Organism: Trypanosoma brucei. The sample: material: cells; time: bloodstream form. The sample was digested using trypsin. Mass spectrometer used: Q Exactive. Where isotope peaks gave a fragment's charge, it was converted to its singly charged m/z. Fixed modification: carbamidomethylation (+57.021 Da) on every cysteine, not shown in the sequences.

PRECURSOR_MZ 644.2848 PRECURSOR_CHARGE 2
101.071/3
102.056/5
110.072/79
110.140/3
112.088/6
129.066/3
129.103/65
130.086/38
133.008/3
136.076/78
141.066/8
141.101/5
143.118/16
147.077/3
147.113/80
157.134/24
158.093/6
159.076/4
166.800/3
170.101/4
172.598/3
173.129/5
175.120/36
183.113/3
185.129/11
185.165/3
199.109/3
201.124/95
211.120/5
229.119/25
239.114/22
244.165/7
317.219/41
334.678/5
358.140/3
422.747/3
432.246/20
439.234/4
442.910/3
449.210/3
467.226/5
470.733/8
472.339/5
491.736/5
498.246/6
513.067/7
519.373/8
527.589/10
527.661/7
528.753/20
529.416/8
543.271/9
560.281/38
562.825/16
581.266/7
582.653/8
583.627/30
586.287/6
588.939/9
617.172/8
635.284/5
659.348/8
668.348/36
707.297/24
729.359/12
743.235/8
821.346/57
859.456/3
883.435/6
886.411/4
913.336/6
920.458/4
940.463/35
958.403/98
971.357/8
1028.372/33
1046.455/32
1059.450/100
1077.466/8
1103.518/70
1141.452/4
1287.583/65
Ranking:
- DITHNCDDGIK (prob. 99%)
Modified residues: only the fixed ones
Monoisotopic mass: 1286.5561 Da
Error: -0.8 ppm
Share of listed intensity explained: 52%
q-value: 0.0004
Protein match: 65 kDa invariant surface glycoprotein (10C8.460, Q587F0)
Protein positions: 176-186
Protein's organism: Trypanosoma brucei
Measured neutral mass: 1286.555 Da
Residues whose order the peaks leave open: D1-I2, C6-D7
Ion assignments: [(147.113, "y1"), (317.219, "y3"), (432.246, "y4"), (707.297, "y6"), (821.346, "y7"), (958.403, "y8"), (1059.450, "y9"), (229.119, "b2"), (467.226, "b4"), (581.266, "b5"), (971.357, "b8"), (1028.372, "b9"), (1141.452, "b10"), (129.103, "y1-H2O"), (130.086, "y1-NH3"), (449.210, "b4-H2O"), (201.124, "a2"), (439.234, "a4"), (635.284, "precursor-H2O^2"), (211.120, "internal TH-CO"), (239.114, "internal TH"), (110.072, "immonium H")]